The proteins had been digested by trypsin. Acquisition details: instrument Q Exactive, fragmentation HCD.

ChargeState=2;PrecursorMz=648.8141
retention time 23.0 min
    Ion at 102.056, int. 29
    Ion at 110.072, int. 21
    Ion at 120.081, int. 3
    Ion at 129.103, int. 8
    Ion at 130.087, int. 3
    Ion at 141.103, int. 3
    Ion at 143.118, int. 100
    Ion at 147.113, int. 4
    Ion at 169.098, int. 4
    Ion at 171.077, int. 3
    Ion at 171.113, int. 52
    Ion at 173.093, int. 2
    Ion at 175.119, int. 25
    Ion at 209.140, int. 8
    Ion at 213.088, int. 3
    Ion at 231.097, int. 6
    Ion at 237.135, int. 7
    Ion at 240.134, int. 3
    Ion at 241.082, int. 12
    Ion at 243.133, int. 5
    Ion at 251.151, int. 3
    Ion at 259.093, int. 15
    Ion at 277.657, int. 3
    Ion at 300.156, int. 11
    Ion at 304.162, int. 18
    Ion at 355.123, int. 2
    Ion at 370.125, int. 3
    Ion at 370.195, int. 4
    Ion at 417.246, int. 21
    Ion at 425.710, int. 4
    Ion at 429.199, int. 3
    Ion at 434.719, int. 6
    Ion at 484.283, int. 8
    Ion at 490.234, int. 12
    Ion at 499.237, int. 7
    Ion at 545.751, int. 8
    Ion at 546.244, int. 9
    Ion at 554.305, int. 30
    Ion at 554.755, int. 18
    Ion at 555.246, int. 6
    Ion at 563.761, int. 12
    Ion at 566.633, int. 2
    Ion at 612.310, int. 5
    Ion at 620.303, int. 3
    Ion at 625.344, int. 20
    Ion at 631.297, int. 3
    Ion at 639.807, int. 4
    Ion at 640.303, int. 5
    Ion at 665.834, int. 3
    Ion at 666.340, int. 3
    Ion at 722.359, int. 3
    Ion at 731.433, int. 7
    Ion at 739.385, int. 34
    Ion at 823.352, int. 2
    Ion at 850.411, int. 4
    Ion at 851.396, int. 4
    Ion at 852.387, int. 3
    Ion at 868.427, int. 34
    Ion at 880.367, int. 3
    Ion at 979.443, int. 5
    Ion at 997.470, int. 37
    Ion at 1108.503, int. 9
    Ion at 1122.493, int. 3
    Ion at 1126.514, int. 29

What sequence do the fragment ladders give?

The precursor appears at m/z 648.8141 with charge 2+; its neutral mass is 1295.614 Da.

Starting from water plus a proton (19.018), the y series reads from the C-terminus:
y1 175.119: +156.101 = R
y2 304.162: +129.043 = E
y3 417.246: +113.084 = L/I
y4 554.305: +137.059 = H
y5 625.344: +71.039 = A
y6 739.385: +114.041 = N
y7 868.427: +129.042 = E
y8 997.470: +129.043 = E
y9 1126.514: +129.044 = E
MH+ exceeds the last y ion by 170.11, corresponding to possibly A + V, or G + L/I

b series from the N-terminal end, starting value H+ (1.007):
b2 171.113: +170.106 = possibly A + V, or G + L/I
b3 300.156: +129.043 = E
b4 429.199: +129.043 = E

Together the steps give [170.106]EEENAHLER, with each open stretch written as its mass. Each L may be isoleucine.

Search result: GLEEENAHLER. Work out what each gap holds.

Gap 170.106 -> GL (170.106)
Whole peptide: calculated 1295.611 Da, measured 1295.614.

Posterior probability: 0.99
Assigned peaks: 102.056 = imm E, 110.072 = imm H, 143.118 = a2+, 171.113 = b2+, 175.119 = y1+, 231.097 = internal EE-CO, 241.082 = internal EE-H2O, 243.133 = internal LE, 251.151 = internal HL, 259.093 = internal EE, 300.156 = b3+, 304.162 = y2+, 370.195 = y6++, 417.246 = y3+, 425.710 = y7-H2O++, 429.199 = b4+, 434.719 = y7++, 490.234 = y8-H2O++, 499.237 = y8++, 554.305 = y4+, 554.755 = y9-H2O++, 555.246 = y9-NH3++, 563.761 = y9++, 620.303 = y10++, 625.344 = y5+, 639.807 = precursor-H2O++, 640.303 = precursor-NH3++, 722.359 = y6-NH3+, 739.385 = y6+, 850.411 = y7-H2O+, 851.396 = y7-NH3+, 868.427 = y7+, 997.470 = y8+, 1108.503 = y9-H2O+, 1126.514 = y9+